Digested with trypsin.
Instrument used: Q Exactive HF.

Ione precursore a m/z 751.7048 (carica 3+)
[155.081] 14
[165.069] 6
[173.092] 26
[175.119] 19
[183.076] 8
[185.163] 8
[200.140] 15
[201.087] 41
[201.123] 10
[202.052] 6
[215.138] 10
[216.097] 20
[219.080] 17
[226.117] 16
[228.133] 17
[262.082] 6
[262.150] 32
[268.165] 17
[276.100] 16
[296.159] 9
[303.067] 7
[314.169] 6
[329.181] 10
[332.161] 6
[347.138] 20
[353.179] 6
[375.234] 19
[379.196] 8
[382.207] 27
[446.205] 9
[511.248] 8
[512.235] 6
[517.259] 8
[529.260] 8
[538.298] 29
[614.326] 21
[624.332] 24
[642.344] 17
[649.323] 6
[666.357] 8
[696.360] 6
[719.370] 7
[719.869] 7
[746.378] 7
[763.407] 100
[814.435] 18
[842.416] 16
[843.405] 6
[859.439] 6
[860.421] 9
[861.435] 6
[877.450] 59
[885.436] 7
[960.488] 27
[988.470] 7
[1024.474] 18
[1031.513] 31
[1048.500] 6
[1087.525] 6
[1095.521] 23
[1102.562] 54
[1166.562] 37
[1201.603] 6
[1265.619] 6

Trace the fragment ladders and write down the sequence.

Precursor m/z 751.7048 at 3+ works out to 2252.093 Da neutral mass.

y ions read from the C-terminal end; the starting point is water plus a proton (19.018):
y1 175.119: +156.101 = R
y2 262.150: +87.031 = S
y3 375.234: +113.084 = L/I
y4 538.298: +163.064 = Y
y5 666.357: +128.059 = Q
y6 763.407: +97.050 = P
y7 877.450: +114.043 = N
y8 1024.474: +147.024 = M(+15.99)
y9 1095.521: +71.047 = A
y10 1166.562: +71.041 = A
y11 1265.619: +99.057 = V
Intact peptide (MH+) less the final y ion: 987.48 = an unassigned stretch

Here is the b series, read from the N-terminus and starting from a proton (1.007):
b2 201.087: +200.080 = a gap that fits A + E (order open)
b3 314.169: +113.082 = L/I
b5 529.260: +215.091 = a gap that fits N + T, or Q + S (order open)
b6 642.344: +113.084 = L/I
b8 860.421: +218.077 = a gap that fits A + M(+15.99), or M + S (order open)
b9 988.470: +128.049 = Q
b10 1087.525: +99.055 = V

From these steps alone: [200.080 Da]L[215.091 Da]L[218.077 Da]QVAAM[Oxidation]NPQYLSR. L stands for leucine or isoleucine, which have the same mass.

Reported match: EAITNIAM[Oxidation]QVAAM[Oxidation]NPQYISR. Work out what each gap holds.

EA accounts for the 200.080 gap (calc. 200.080).
TN accounts for the 215.091 gap (calc. 215.091).
AM[Oxidation] accounts for the 218.077 gap (calc. 218.073).
Its calculated mass is 2252.093 Da, and the precursor gives 2252.093.

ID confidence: 99%
Ion assignments: 173.092 a2+; 175.119 y1+; 183.076 b2-H2O+; 200.140 NI-CO internal; 201.087 b2+; 201.123 IS internal; 215.138 IT internal; 216.097 TN internal; 219.080 AM[Oxidation] internal; 226.117 PQ internal; 228.133 NI internal; 262.082 M[Oxidation]N internal; 262.150 y2+; 276.100 M[Oxidation]Q internal; 296.159 b3-H2O+; 314.169 b3+; 329.181 ITN internal; 332.161 IAM[Oxidation] internal; 347.138 AM[Oxidation]Q internal; 375.234 y3+; 382.207 y6++; 446.205 NIAM[Oxidation] internal; 511.248 b5-H2O+; 512.235 b5-NH3+; 529.260 b5+; 538.298 y4+; 624.332 b6-H2O+; 642.344 b6+; 649.323 y5-NH3+; 666.357 y5+; 696.360 b7-NH3+; 746.378 y6-NH3+; 763.407 y6+; 842.416 b8-H2O+; 843.405 b8-H2O+ M+1; 859.439 y7-H2O+; 860.421 b8+; 861.435 b8+ M+1; 877.450 y7+; 960.488 a9+; 988.470 b9+; 1024.474 y8+; 1031.513 y9-CH4SO+; 1087.525 b10+; 1095.521 y9+; 1102.562 y10-CH4SO+; 1166.562 y10+; 1265.619 y11+